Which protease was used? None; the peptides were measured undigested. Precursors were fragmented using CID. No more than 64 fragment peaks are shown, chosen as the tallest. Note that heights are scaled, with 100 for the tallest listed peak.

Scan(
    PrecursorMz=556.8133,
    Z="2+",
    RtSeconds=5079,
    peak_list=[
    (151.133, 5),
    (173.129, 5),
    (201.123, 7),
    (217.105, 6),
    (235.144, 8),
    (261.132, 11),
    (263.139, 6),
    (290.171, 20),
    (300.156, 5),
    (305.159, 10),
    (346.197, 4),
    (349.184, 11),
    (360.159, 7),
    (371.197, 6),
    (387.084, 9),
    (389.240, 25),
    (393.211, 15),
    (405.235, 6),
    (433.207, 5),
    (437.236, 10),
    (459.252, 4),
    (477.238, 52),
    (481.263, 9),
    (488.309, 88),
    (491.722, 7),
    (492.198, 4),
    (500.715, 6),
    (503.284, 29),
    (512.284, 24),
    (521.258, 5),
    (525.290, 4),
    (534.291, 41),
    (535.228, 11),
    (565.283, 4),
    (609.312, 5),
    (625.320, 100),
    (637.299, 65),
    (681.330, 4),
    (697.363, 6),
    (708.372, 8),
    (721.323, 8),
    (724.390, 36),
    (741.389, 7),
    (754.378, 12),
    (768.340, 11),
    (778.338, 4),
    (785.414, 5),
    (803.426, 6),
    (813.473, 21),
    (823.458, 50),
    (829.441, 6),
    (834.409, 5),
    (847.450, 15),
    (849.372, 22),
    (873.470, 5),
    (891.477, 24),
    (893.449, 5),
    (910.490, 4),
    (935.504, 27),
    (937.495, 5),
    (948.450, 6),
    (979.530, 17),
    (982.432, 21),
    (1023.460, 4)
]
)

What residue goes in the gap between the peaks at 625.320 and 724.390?
The spacing comes out at 99.070. That corresponds to valine (V), residue mass 99.068.

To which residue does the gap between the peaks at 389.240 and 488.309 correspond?
For a gap of 99.069, the match is valine (V), with residue mass 99.068.

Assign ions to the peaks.
290.171 = y3; 389.240 = y4; 488.309 = y5; 813.473 = y8; 300.156 = b3; 625.320 = b6; 724.390 = b7; 823.458 = b8; 910.490 = b9

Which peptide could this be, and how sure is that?
ADIPEVVVSLA (very strong, 99%)
Probably mixed in: TYPAGFMDVI (2+, m/z 557.27): 346.197 = y3; 433.207 = b4; 477.238 = y4; 637.299 = b6; 681.330 = y6; 768.340 = b7; 982.432 = b9